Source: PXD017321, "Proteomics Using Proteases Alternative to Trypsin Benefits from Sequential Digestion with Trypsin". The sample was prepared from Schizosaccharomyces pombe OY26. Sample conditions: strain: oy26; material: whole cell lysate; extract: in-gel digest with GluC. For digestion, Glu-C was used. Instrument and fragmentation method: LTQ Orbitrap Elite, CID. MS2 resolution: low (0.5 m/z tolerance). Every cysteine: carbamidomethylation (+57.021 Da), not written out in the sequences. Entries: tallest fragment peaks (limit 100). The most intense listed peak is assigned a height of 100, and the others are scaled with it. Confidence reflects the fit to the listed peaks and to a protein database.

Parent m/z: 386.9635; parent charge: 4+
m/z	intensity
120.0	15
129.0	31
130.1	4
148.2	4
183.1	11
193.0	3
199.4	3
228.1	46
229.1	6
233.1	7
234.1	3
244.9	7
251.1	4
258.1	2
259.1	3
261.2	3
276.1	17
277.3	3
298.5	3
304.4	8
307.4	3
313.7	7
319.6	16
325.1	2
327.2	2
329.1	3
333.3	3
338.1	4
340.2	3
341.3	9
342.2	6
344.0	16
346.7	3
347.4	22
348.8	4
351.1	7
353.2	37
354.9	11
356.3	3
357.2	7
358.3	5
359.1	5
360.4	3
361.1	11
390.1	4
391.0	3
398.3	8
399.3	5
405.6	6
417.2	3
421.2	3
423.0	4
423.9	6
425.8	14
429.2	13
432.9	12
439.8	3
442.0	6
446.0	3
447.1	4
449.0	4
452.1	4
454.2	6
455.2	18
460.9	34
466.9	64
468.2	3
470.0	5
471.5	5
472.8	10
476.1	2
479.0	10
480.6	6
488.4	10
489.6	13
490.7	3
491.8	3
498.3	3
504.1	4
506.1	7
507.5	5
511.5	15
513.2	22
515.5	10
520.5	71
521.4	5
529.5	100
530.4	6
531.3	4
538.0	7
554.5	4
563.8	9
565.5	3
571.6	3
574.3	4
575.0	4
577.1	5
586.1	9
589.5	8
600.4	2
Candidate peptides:
1. FLHSDKIDTIVKE (0.99)
PTMs: none
Formula: C70H113N17O22
Theoretical neutral mass: 1543.8246 Da
Mass error: +0.2 ppm
Intensity explained: 37%
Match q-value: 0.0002
Observed mass: 1543.825 Da
Order taken from the database: F1-L2, S4-D8
Fragment assignments: {"120.0": "imm. F", "148.2": "y_1", "261.2": "b_2", "276.1": "y_2", "353.2": "y_6 2+ or b_9 3+", "398.3": "b_3", "429.2": "y_11 3+", "466.9": "y_12 3+ or b_12 3+", "479.0": "b_8 2+", "488.4": "y_4", "520.5": "b_9-H2O 2+", "529.5": "b_9 2+", "586.1": "b_10 2+"}